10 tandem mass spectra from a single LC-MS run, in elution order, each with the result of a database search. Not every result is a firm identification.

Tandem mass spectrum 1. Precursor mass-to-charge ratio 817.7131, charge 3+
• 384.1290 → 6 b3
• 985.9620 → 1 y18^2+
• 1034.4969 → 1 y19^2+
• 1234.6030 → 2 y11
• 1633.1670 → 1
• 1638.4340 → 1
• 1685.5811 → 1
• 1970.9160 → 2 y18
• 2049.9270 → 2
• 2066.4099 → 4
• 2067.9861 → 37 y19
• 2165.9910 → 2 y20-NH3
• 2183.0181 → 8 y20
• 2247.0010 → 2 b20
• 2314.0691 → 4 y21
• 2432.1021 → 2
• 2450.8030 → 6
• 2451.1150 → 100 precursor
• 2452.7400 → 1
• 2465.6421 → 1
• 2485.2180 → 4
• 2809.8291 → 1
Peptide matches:
#1 HMDPPPAPMQDRSPSPRHPDVS (confidence 60%)

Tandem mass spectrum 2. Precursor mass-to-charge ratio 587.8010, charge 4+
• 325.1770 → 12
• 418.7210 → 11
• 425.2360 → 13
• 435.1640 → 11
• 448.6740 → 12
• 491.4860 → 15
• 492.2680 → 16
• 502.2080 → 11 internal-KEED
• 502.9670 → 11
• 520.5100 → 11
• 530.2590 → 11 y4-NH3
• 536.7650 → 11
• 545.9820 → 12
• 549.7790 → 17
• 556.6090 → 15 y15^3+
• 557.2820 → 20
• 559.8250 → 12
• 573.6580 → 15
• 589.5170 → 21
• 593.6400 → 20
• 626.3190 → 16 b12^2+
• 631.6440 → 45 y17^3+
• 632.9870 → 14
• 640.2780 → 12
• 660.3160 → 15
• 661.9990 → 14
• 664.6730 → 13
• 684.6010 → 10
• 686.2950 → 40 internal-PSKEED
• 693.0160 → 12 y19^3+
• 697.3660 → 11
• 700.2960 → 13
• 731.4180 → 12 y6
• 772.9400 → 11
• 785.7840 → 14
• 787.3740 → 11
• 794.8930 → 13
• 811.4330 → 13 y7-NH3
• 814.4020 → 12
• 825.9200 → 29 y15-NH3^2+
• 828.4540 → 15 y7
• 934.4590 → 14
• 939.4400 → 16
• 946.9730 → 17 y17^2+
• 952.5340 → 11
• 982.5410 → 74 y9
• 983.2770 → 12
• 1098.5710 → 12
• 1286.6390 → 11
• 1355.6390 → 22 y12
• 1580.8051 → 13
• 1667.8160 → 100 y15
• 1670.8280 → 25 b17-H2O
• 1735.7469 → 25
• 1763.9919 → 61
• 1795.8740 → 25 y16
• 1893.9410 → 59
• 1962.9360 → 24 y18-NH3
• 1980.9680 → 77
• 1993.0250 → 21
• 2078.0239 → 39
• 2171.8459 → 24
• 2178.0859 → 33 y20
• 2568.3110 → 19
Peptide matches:
#1 AVTPSPQPSKEEDGPPALERRS (confidence 90%)
Modifications: none
Bonds covered: 10 of 21
Source protein: Inverted formin-2 (Inf2, Q0GNC1)

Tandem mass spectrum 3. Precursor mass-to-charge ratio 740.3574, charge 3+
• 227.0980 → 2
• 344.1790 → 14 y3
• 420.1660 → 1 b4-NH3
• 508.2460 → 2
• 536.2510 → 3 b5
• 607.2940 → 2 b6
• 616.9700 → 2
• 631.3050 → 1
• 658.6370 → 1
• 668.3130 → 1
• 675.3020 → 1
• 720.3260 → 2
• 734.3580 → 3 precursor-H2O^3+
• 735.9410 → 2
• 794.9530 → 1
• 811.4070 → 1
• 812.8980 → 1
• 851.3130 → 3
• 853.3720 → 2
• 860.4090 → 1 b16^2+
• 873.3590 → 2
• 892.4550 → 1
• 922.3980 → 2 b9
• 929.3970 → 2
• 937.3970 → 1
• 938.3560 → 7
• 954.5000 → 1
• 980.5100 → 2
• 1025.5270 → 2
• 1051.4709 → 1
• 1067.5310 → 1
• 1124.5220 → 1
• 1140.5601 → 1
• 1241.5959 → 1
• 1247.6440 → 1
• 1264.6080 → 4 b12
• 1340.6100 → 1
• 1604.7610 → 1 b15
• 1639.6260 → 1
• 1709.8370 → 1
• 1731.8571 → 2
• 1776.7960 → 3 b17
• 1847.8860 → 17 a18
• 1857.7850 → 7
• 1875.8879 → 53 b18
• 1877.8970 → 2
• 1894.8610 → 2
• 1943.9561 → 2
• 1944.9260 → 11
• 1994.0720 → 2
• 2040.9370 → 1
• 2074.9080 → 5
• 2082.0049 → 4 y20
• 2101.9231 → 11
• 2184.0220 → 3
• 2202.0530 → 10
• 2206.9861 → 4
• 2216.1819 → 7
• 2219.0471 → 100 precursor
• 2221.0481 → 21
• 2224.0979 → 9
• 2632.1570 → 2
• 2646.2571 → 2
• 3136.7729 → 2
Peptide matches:
#1 HNGQVAEDAVSRPKDDGVPEV (confidence 90%)
Modifications: none
Bonds covered: 9 of 20
Source protein: Neurosecretory protein VGF (Vgf, Q0VGU4)

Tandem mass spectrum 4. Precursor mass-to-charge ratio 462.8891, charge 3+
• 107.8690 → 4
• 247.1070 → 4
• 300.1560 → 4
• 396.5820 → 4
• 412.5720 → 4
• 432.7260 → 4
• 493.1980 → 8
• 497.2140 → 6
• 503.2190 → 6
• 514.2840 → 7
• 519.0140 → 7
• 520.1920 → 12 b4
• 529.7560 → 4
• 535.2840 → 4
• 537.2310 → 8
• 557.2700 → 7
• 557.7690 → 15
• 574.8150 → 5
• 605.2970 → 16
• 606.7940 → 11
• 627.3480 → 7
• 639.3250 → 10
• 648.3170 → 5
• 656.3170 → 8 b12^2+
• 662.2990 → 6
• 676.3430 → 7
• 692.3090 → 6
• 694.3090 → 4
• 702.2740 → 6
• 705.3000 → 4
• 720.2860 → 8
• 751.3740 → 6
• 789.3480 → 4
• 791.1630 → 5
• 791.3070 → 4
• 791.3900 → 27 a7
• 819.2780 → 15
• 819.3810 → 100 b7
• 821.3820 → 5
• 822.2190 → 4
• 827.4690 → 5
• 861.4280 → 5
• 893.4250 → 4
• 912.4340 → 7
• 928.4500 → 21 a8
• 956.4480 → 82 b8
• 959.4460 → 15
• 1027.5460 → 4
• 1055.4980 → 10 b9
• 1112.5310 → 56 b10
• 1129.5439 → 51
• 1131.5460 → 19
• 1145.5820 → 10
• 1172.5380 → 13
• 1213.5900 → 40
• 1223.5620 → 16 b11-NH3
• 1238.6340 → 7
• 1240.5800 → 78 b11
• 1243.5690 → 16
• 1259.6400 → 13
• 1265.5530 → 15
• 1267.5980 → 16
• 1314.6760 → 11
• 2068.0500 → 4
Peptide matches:
#1 MRECISVHVGQAG (confidence 95%)
Modifications: none
Bonds covered: 7 of 12

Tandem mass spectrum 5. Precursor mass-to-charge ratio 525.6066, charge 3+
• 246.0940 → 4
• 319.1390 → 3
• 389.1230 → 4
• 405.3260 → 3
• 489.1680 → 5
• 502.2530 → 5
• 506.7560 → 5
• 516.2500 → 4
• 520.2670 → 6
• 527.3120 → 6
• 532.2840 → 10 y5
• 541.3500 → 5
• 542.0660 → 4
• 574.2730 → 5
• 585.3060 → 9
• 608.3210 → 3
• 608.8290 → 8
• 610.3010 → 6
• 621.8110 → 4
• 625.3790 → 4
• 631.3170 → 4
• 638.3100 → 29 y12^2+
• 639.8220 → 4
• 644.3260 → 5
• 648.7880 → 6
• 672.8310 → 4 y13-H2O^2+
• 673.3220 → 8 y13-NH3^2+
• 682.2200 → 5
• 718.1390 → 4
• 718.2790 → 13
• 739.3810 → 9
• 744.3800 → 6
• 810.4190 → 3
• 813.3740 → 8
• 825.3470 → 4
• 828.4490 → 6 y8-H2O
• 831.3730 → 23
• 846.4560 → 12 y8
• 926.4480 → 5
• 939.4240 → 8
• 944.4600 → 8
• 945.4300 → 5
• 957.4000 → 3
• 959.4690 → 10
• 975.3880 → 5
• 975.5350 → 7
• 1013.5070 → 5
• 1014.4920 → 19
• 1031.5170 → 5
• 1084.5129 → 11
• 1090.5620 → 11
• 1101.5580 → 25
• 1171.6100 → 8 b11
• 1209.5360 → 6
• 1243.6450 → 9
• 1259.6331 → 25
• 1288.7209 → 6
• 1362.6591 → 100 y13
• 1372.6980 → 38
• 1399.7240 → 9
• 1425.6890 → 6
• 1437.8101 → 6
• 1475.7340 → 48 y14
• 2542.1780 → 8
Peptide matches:
#1 VLSGEDKSNIKAAWG (confidence 90%)
Modifications: none
Bonds covered: 6 of 14

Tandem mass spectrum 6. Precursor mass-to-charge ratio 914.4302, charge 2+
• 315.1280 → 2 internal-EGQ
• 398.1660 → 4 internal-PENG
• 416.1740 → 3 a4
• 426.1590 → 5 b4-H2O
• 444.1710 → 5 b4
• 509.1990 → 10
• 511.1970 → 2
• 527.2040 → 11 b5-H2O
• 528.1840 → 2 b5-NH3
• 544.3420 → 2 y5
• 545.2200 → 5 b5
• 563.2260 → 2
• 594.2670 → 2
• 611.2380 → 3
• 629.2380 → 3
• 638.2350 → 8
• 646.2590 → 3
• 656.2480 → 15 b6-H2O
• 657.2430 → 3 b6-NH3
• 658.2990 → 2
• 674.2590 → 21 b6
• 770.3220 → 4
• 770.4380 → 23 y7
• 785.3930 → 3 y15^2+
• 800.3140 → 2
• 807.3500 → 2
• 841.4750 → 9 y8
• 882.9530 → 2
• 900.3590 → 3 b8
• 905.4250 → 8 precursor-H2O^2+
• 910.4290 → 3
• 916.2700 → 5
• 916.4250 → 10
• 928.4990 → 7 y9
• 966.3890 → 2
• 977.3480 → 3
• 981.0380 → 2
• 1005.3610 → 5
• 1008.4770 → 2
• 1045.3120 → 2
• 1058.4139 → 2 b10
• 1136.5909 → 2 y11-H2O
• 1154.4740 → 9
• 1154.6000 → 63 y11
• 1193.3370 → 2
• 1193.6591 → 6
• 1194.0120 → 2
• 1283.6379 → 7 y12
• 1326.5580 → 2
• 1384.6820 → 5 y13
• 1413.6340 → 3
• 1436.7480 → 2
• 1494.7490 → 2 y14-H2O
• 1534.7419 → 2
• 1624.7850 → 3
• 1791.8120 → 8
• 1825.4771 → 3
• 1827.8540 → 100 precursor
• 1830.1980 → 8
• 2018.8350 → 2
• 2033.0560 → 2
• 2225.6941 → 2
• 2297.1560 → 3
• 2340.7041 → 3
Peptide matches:
#1 EEGQTEPESAPENGILK (confidence 99%)
Modifications: none
Bonds covered: 8 of 16
Source protein: cAMP-regulated phosphoprotein 21 (Arpp21, Q9DCB4)

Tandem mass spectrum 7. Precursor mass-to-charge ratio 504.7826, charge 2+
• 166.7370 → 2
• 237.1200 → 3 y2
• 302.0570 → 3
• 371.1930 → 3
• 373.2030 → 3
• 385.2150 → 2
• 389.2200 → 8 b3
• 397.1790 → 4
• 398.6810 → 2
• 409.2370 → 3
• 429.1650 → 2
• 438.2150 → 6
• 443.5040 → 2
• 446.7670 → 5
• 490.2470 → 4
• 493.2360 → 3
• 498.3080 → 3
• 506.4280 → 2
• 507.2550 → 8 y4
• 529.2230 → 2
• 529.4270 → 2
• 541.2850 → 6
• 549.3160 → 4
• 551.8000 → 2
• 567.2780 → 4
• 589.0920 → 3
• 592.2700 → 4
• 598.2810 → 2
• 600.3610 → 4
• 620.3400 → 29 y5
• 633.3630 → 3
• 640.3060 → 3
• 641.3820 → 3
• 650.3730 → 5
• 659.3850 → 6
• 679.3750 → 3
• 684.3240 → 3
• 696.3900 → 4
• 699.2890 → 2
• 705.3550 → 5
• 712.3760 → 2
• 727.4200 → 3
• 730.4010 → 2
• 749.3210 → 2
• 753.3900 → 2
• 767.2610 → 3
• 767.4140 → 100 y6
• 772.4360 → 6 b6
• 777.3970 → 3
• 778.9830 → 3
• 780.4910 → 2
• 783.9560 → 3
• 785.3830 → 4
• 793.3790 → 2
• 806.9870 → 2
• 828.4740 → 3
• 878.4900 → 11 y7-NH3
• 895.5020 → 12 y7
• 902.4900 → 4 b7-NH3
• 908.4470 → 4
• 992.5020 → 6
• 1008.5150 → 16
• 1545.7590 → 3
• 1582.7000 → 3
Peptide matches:
#1 (+42.01)-AKFIRNFA (confidence 98%)
Modifications: acetylation on the N-terminus
Bonds covered: 5 of 7
Source protein: ATP synthase F(0) complex subunit g, mitochondrial (Atp5mg, Q9CPQ8)

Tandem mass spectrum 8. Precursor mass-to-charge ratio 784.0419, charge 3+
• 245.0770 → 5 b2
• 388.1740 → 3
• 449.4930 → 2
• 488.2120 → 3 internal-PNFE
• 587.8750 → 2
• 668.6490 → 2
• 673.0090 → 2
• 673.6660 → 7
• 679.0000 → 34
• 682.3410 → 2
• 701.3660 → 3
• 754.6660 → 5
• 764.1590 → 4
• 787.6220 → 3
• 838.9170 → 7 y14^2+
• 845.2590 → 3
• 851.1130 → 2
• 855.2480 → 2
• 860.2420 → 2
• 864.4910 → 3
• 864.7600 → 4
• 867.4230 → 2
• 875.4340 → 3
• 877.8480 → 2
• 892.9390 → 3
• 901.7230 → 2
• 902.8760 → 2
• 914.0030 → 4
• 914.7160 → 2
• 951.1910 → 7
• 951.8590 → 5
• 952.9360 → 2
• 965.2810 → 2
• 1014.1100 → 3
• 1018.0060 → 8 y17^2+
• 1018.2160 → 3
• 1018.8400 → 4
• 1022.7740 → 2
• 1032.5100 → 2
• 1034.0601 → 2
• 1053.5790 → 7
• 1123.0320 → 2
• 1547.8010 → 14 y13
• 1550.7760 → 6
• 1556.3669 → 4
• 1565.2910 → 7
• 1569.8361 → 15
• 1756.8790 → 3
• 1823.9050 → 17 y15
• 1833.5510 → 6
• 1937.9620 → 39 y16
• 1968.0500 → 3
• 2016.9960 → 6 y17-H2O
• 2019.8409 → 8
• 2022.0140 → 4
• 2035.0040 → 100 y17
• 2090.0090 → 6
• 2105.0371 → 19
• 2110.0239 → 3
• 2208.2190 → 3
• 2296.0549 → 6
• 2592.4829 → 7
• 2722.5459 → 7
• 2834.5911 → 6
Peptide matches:
#1 DEAPNFEANTTIGRIRFHDF (confidence 90%)
Modifications: none
Bonds covered: 6 of 19
Source protein: Peroxiredoxin-6 (Prdx6, O08709)

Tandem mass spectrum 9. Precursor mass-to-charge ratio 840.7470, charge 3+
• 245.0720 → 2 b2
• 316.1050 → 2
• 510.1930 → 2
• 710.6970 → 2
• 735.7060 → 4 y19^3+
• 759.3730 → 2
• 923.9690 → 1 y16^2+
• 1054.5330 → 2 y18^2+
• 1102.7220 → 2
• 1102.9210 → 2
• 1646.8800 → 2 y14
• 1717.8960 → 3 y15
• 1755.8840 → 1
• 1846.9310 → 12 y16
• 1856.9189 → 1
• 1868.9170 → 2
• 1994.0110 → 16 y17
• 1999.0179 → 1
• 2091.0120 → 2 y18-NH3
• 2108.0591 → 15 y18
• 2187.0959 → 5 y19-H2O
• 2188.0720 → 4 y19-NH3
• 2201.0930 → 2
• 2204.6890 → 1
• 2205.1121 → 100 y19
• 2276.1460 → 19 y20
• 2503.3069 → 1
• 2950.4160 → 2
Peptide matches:
#1 DEAPNFEANTTIGRIRFHDFLG (confidence 90%)
Modifications: none
Bonds covered: 7 of 21
Source protein: Peroxiredoxin-6 (Prdx6, O08709)

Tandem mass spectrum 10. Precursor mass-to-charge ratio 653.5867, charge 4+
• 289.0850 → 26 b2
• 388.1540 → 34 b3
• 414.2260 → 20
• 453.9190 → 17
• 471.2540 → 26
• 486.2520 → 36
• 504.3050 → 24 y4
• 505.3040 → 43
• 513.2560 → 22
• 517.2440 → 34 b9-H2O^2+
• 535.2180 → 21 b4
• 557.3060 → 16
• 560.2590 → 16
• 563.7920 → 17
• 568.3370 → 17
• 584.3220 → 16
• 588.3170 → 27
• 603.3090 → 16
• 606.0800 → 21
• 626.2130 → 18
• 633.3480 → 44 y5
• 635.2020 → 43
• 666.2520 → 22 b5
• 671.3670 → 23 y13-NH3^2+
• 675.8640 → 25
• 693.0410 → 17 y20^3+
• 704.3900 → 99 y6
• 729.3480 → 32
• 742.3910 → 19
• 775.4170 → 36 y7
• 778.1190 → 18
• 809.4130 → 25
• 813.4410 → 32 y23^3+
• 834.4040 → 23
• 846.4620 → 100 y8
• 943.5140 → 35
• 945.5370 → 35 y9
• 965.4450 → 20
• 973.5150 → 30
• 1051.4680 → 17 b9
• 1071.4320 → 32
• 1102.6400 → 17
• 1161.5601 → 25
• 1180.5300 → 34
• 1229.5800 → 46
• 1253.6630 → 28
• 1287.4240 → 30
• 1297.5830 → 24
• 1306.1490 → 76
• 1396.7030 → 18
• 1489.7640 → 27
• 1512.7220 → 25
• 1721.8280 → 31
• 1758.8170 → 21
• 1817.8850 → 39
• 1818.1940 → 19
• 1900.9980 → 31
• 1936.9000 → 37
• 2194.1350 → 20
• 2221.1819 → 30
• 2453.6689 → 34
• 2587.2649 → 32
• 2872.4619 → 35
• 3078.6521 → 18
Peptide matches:
#1 (+42.01)-MDVFMKGLSMAKEGVVAAAEKTKQ (confidence 90%)
Modifications: acetylation on the N-terminus
Bonds covered: 12 of 23
Source protein: Beta-synuclein (Sncb, Q91ZZ3)

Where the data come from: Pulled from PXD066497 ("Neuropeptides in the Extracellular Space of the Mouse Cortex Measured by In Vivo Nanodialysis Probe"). The sample was sourced from Mus musculus. Neuropeptides in the extracellular space of mouse primary somatosensory cortex were sampled in vivo with a membrane-free silicon nanodialysis probe and analysed by LC-MS (DDA-PASEF discovery, PRM-PASEF targeted). Somatosensory cortex tissue extracts were analysed by DDA to build a spectral library and to compare peptides with local mRNA expression. Take into account that no protease digestion was applied to these peptides. The experiment used timsTOF Pro as its mass spectrometer.